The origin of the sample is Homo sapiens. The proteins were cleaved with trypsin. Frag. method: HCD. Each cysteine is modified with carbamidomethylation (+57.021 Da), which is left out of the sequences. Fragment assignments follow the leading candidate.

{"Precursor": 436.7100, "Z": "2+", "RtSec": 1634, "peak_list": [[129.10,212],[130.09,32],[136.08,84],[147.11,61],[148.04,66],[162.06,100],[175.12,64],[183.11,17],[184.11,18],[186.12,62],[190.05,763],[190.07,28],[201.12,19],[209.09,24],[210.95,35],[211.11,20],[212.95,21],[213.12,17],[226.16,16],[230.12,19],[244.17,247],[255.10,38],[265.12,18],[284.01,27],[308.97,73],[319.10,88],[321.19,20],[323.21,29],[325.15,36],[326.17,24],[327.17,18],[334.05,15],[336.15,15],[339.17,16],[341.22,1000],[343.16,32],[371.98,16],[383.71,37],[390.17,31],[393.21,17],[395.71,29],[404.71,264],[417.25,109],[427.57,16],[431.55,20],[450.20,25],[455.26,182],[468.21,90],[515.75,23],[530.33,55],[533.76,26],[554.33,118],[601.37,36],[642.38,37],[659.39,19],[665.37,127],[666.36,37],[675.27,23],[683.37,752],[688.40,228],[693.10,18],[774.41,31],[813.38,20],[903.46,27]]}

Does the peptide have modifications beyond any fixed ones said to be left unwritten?
Yes, acetylation on the N-terminus and oxidation on M1.

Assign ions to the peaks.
{"147.11": "y(1)", "244.17": "y(2)", "341.22": "y(3)", "455.26": "y(4)", "554.33": "y(5)", "683.37": "y(6)", "190.05": "b(1)", "319.10": "b(2)", "129.10": "y(1)-H2O", "130.09": "y(1)-NH3", "226.16": "y(2)-H2O", "323.21": "y(3)-H2O", "665.37": "y(6)-H2O", "255.10": "b(2)-CH4SO", "468.21": "b(4)-CH4SO", "162.06": "a(1)", "390.17": "a(3)", "404.71": "precursor-CH4SO++", "325.15": "internal EVN-H2O", "343.16": "internal EVN"}

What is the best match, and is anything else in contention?
(+42.01)-M(+15.99)EVNPPK - probable, 90%

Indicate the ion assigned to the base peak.
m/z 341.22, ion y(3), the last 3 residues (PPK), charge 1+.

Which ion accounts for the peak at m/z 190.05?
For m/z 190.05, the assignment is b(1): the first residue (M), charge 1+.

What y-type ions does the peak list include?
y1, y2, y3, y4, y5 and y6.

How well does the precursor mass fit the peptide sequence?
Theoretical m/z 436.7128; mass error -6.3 ppm.